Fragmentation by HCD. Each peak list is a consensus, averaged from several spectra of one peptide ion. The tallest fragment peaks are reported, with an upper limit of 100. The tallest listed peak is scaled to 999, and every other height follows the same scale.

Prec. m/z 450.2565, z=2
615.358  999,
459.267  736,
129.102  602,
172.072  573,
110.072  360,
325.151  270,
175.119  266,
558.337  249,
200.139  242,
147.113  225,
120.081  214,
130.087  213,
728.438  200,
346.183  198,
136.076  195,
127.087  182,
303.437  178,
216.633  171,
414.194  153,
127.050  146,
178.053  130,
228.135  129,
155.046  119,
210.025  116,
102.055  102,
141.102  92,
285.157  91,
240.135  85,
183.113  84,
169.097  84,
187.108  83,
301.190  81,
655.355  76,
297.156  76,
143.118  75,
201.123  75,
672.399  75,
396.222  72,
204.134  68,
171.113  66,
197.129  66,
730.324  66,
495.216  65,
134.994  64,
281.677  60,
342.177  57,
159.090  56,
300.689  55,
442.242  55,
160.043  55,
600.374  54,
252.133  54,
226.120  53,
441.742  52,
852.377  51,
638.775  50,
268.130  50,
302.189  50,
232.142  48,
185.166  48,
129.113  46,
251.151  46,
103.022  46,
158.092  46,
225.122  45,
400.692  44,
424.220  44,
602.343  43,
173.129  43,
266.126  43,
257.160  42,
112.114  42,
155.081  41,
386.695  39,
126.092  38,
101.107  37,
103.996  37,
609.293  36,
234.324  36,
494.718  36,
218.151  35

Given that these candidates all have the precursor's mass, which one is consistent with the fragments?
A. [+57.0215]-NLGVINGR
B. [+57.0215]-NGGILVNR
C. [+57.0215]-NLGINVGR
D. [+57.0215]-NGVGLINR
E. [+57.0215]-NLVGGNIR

It's A: [+57.0215]-NLGVINGR.

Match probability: 99%
Annotation:
  615.358 y6
  459.267 y4
  172.072 b1
  325.151 b3-NH3
  175.119 y1
  558.337 y5
  728.438 y7
  346.183 y3
  285.157 b2
  342.177 b3
  442.242 y4-NH3
  441.742 parent-NH3++
  268.130 b2-NH3
  232.142 y2
  129.113 imm(R)
  158.092 y1-NH3
  424.220 b4-NH3
  257.160 a2